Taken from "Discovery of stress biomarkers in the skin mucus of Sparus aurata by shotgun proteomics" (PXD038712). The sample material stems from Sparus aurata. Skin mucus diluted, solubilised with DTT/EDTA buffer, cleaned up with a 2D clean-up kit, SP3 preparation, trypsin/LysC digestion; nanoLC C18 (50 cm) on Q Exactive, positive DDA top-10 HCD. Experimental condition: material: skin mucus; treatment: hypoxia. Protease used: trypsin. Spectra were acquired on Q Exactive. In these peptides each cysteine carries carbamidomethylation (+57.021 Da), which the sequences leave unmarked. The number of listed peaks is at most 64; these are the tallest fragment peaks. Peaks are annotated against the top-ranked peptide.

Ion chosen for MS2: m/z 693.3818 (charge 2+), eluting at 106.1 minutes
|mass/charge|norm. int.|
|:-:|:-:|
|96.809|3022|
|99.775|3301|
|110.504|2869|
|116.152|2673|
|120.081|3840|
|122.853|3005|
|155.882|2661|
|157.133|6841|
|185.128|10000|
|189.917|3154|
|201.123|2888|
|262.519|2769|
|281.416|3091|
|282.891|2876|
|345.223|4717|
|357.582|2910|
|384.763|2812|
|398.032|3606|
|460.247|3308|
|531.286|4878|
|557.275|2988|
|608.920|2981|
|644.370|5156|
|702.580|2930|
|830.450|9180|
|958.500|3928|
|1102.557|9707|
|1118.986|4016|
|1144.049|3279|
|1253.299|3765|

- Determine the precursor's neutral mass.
  (m/z − 1.00728) × 2 = 1384.749 Da.

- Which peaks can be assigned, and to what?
  345.223 y3 | 460.247 y4 | 531.286 y5 | 644.370 y6 | 830.450 y7 | 958.500 y8 | 1102.557 y10 | 185.128 b2 | 157.133 a2

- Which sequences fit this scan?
  1. ALVSGQWLADAVR (confident, 99%)

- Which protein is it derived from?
  Sulfurtransferase (TST, A0A671WJ80), residues 34 to 46.

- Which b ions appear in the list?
  b2.